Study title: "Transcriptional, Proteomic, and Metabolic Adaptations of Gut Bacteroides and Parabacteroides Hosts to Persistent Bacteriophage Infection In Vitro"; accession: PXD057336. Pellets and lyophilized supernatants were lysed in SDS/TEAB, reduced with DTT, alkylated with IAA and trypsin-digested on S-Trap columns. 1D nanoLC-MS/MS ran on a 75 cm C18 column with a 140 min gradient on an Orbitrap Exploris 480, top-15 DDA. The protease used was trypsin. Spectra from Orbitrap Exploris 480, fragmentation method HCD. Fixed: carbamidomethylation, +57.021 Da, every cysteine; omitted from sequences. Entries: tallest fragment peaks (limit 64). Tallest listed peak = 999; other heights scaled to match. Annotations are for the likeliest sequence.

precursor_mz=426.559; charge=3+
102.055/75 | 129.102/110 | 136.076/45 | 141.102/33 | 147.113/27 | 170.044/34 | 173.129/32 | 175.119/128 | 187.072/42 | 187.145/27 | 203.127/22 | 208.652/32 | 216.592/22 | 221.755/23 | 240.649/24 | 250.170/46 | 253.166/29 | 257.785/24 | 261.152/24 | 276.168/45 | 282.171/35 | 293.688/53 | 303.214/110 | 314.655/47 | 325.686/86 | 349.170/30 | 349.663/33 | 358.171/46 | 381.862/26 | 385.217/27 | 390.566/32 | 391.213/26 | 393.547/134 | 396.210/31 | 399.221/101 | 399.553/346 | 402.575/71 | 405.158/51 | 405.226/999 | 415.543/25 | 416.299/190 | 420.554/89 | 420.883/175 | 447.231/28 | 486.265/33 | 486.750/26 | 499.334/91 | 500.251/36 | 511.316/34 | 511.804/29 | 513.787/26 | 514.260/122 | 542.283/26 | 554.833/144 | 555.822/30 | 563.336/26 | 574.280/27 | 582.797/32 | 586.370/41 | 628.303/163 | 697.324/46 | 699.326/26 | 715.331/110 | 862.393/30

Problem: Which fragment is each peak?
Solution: {"175.119": "y1 +R", "303.214": "y2 +K", "416.299": "y3 +L", "208.652": "y3 2+", "563.336": "y4 +M[+15.9949]", "282.171": "y4 2+", "325.686": "y5 2+ +S", "447.231": "y7 2+ +EN", "582.797": "y9 2+ +RD", "385.217": "b3 +LRD", "514.260": "b4 +E", "628.303": "b5 +N", "314.655": "b5 2+", "715.331": "b6 +S", "358.171": "b6 2+", "499.334": "y4-CH4SO", "250.170": "y4-CH4SO 2+", "586.370": "y5-CH4SO", "293.688": "y5-CH4SO 2+", "574.280": "y9-NH3 2+", "253.166": "b2-NH3", "697.324": "b6-H2O", "349.170": "b6-H2O 2+", "349.663": "b6-NH3 2+", "486.265": "a4", "405.226": "p-CH4SO 3+", "420.554": "p-H2O 3+", "420.883": "p-NH3 3+", "102.055": "E immonium"}

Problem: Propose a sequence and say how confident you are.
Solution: LRDENSM[+15.9949]LKR (firm)

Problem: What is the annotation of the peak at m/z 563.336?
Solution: m/z 563.336 corresponds to y4, i.e. the last 4 residues (MLKR), charge 1+.

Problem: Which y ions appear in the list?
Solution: y1, y2, y3, y4, y5, y7 and y9.

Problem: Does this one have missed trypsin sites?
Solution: Count: 2. Location: after R2 and K9.